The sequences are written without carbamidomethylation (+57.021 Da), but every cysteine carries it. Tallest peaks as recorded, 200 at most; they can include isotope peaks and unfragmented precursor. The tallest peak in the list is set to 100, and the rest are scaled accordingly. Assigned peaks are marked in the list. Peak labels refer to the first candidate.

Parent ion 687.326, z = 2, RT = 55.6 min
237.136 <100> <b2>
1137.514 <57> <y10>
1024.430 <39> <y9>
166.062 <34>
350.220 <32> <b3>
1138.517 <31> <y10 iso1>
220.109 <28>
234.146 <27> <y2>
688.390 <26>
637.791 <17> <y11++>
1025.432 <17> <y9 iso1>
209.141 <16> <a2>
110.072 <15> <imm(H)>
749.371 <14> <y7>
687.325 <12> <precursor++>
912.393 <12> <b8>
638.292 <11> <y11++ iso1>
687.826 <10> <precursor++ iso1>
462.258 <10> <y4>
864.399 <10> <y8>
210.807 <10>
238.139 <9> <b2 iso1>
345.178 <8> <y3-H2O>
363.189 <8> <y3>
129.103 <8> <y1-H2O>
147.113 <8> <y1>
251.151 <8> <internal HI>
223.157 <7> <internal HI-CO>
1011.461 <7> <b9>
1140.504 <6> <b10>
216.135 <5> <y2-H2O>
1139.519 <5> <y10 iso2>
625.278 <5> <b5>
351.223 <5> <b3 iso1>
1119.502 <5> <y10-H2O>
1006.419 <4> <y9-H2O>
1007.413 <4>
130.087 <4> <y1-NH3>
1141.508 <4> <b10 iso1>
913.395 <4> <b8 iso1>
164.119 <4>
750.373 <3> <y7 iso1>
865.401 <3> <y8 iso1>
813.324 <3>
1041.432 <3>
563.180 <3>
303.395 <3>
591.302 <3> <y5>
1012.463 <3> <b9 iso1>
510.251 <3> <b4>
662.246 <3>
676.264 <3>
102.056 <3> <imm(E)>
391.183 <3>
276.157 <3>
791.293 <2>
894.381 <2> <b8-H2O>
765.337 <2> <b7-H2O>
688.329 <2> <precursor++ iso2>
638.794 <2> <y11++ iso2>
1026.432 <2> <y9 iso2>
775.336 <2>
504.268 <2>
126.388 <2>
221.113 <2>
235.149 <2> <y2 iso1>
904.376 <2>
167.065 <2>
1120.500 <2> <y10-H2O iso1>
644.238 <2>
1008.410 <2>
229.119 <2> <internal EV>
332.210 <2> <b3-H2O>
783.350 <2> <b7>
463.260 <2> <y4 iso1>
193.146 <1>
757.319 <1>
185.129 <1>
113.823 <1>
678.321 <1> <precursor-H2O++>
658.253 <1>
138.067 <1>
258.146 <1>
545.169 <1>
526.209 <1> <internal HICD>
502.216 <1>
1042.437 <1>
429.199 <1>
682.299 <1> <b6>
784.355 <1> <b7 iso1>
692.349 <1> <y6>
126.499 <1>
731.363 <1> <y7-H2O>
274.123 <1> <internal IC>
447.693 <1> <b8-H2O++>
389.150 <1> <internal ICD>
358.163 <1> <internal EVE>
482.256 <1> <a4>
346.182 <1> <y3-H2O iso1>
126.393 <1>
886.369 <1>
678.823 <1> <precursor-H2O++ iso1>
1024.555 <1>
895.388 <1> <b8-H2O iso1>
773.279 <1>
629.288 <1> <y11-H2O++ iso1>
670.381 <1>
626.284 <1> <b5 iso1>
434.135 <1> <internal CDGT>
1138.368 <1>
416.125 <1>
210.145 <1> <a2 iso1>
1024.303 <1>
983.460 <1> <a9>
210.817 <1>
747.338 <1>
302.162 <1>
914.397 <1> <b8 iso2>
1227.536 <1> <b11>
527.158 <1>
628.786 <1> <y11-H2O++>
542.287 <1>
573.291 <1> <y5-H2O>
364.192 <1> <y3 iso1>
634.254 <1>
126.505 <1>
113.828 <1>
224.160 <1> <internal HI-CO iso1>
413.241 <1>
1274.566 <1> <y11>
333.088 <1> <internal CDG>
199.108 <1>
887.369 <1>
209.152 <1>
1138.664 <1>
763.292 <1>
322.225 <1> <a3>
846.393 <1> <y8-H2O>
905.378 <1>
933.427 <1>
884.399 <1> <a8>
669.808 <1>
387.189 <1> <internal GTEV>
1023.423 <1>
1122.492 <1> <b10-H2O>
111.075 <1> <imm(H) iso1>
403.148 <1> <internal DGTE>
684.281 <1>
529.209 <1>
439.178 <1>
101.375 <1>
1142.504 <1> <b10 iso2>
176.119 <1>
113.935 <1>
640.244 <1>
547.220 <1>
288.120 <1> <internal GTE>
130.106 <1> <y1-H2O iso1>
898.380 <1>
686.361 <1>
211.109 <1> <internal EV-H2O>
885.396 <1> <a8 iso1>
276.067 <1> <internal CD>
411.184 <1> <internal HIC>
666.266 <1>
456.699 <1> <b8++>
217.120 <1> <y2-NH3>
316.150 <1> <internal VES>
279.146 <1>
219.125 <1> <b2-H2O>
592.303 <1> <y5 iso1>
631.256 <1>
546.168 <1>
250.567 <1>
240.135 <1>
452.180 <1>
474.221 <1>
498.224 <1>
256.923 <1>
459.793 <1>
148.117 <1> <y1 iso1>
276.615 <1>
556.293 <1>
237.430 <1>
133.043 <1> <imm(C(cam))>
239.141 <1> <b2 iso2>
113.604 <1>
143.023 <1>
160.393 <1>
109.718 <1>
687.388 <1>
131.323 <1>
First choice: VHICDGTEVESK
Probability: 99%
Modifications: only the fixed ones; Formula: C56H92N16O22S; Share of listed intensity explained: 76%; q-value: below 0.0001; Protein's organism: Drosophila melanogaster; Measured neutral mass: 1372.637 Da; Residues the ladder does not order: none

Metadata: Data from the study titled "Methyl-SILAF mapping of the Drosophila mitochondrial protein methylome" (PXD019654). This sample is of Drosophila melanogaster origin. Enzymatic digestion was performed using trypsin. Fragmented by HCD.